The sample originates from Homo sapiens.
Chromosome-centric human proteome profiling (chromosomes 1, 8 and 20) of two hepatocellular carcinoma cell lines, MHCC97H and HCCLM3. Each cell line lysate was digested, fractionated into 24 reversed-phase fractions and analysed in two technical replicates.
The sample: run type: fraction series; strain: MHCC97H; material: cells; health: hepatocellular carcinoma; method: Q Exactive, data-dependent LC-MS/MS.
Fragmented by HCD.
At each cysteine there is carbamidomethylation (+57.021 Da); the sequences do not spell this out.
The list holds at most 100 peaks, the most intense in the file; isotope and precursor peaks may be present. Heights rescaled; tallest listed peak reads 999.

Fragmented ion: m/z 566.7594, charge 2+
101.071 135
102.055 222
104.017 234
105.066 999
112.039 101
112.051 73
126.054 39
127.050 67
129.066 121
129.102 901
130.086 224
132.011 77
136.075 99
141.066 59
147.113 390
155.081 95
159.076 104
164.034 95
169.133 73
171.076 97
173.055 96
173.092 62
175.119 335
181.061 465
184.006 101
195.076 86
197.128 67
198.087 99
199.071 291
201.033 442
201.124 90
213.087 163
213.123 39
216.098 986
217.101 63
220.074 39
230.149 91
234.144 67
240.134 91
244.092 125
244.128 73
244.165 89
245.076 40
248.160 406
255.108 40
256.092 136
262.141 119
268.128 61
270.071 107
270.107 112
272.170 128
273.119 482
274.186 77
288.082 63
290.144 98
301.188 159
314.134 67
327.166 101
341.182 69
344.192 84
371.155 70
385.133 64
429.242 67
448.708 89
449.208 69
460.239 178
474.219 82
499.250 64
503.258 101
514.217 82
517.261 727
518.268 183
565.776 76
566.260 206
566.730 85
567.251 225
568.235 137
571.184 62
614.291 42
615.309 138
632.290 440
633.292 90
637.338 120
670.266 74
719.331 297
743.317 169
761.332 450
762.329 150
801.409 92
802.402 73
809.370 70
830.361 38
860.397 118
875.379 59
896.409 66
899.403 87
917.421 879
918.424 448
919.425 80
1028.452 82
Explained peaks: 147.113 -> y1 +K, 248.160 -> y2 +T, 460.239 -> y4 +PD, 517.261 -> y5 +G, 632.290 -> y6 +D, 761.332 -> y7 +E, 860.397 -> y8 +V, 917.421 -> y9 +G, 216.098 -> b2 +SQ, 273.119 -> b3 +G, 129.102 -> y1-H2O, 130.086 -> y1-NH3, 230.149 -> y2-H2O, 499.250 -> y5-H2O, 743.317 -> y7-H2O, 899.403 -> y9-H2O, 1028.452 -> y10-NH3, 198.087 -> b2-H2O, 199.071 -> b2-NH3, 255.108 -> b3-H2O, 256.092 -> b3-NH3, 155.081 -> internal-GP, 173.055 -> internal-DG, 213.087 -> internal-PD, 245.076 -> internal-ED, 270.107 -> internal-DGP, 314.134 -> internal-PDT, 371.155 -> internal-GPDT, 385.133 -> internal-DGPD, 101.071 -> imm(Q), 102.055 -> imm(E), 217.101 -> b2 M+1, 518.268 -> y5 M+1, 633.292 -> y6 M+1, 762.329 -> y7 M+1, 918.424 -> y9 M+1, 919.425 -> y9 M+2
Call: SQGVEDGPDTK (almost certain)
Mods: none
Molecular formula: C45H73N13O21
Monoisotopic mass: 1131.5044 Da
Intensity explained: 54%
Bonds covered: 8 of 10
Species: Homo sapiens
Order not fixed by the main ion series: S1-Q2, P8-D9